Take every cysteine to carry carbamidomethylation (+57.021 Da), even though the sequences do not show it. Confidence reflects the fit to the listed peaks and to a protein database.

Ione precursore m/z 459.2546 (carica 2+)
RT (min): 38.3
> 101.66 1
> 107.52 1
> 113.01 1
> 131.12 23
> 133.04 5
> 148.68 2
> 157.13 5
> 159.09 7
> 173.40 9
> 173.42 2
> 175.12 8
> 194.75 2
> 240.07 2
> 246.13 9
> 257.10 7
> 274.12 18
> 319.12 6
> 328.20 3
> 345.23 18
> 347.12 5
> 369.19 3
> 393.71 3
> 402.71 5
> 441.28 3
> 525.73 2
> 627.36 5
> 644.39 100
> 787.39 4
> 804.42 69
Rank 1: ICWLGLR
Reliability: 0.99
Next best: nothing close
Chemical formula: C42H68N12O9S; Error: -0.7 ppm; Explained intensity: 81%; Backbone bonds with an ion: 4 of 6; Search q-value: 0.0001; Taxon: Ferrimicrobium acidiphilum; Measured neutral mass: 916.495 Da
Marked peaks:
> 101.66 1 unknown
> 107.52 1 unknown
> 113.01 1 unknown
> 131.12 23 unknown
> 133.04 5 Imm-C(cam)
> 148.68 2 unknown
> 157.13 5 unknown
> 159.09 7 Imm-W
> 173.40 9 unknown
> 173.42 2 unknown
> 175.12 8 y1
> 194.75 2 unknown
> 240.07 2 unknown
> 246.13 9 a2
> 257.10 7 unknown
> 274.12 18 b2
> 319.12 6 int(CW-CO)
> 328.20 3 y3-NH3
> 345.23 18 y3
> 347.12 5 int(CW)
> 369.19 3 unknown
> 393.71 3 unknown
> 402.71 5 y6 2+
> 441.28 3 y4-NH3
> 525.73 2 unknown
> 627.36 5 y5-NH3
> 644.39 100 y5
> 787.39 4 y6-NH3
> 804.42 69 y6

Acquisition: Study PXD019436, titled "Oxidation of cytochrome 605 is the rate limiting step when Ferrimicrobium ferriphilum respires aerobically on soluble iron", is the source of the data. Organism(s): Ferrimicrobium acidiphilum DSM 19497. Sample conditions: strain: DSM 19497; material: cells. Digest: trypsin. The spectra come from Orbitrap Fusion, and fragmentation was by HCD.